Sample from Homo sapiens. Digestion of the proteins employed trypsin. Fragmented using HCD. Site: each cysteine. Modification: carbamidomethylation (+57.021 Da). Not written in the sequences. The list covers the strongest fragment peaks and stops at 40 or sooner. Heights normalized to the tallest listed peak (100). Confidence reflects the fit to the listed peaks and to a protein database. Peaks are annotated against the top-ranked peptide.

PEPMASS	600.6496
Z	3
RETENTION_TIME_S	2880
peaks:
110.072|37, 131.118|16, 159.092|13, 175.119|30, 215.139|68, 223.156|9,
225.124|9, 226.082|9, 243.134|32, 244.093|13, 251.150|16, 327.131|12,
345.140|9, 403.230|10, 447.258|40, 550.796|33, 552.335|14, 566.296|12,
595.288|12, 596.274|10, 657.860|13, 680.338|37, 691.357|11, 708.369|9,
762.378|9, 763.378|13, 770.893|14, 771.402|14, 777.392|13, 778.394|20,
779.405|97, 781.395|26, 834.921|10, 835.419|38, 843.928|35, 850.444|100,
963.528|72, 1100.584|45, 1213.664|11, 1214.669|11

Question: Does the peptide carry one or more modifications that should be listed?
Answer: Yes. Modification entry: deamidation on Q2.

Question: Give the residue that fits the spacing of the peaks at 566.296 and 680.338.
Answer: The two peaks differ by 114.042; this matches asparagine (N), residue mass 114.043.

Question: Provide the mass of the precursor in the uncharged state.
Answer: Result 1798.927 Da; calc: (m/z − 1.00728) × 3.

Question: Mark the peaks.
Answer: 175.119 y1, 403.230 y3, 566.296 y4, 680.338 y5, 779.405 y6, 850.444 y7, 963.528 y8, 1100.584 y9, 550.796 y9 2+, 1213.664 y10, 657.860 y11 2+, 843.928 y14 2+, 243.134 b2, 762.378 y6-NH3, 770.893 y13-NH3 2+, 834.921 y14-H2O 2+, 835.419 y14-NH3 2+, 225.124 b2-H2O, 215.139 a2, 223.156 LH-CO internal, 244.093 Q(deam)N internal, 251.150 LH internal, 327.131 NET-H2O internal, 345.140 NET internal, 110.072 H immonium, 771.402 y13-NH3 2+ iso1, 1214.669 y10 iso1

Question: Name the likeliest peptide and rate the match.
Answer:
1. LQ(deam)NETLHLAVNYIDR, probability 0.85
2. LQN(deam)ETLHLAVNYIDR, probability 0.10